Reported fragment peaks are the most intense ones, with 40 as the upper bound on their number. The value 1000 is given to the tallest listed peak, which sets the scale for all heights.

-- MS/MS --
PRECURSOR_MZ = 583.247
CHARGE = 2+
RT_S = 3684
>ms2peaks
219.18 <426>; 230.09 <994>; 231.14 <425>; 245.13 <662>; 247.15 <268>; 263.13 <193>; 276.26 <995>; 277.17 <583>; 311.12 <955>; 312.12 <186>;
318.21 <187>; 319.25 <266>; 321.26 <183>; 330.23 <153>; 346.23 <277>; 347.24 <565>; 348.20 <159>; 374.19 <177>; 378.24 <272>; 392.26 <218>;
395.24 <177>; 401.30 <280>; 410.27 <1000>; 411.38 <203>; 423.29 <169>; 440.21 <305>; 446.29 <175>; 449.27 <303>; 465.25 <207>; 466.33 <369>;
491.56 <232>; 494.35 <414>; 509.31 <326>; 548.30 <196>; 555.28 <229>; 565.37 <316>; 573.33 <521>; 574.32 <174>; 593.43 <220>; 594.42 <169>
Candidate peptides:
#1 AGFAFVYM[Oxidation]ED (confidence 0.99)
Modified residues: oxidation on M8
Elemental formula: C54H72N10O17S
Monoisotopic mass: 1164.4798 Da
Matched intensity: 34%
Cleavages seen: 6 of 9
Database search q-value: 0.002
Annotated peaks: y3 at 410.27, b3 at 276.26, b4 at 347.24, y4 at 573.33, b5 at 494.35, a4 at 319.25, y4-H2O at 555.28, b6 at 593.43, y3-H2O at 392.26, y3 M+1 at 411.38, y2 at 263.13

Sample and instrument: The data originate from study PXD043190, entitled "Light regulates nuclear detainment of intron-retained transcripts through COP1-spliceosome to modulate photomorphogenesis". The sample was taken from Arabidopsis thaliana. Conditions of this sample: genotype: DCS4 overexpression (Flag tag); treatment: immunoprecipitation bait DCS4 (Flag tag). Proteolysis was carried out with trypsin. Tandem mass spectra were obtained on Orbitrap Fusion by means of HCD fragmentation. Fragment tolerance: 0.5 m/z.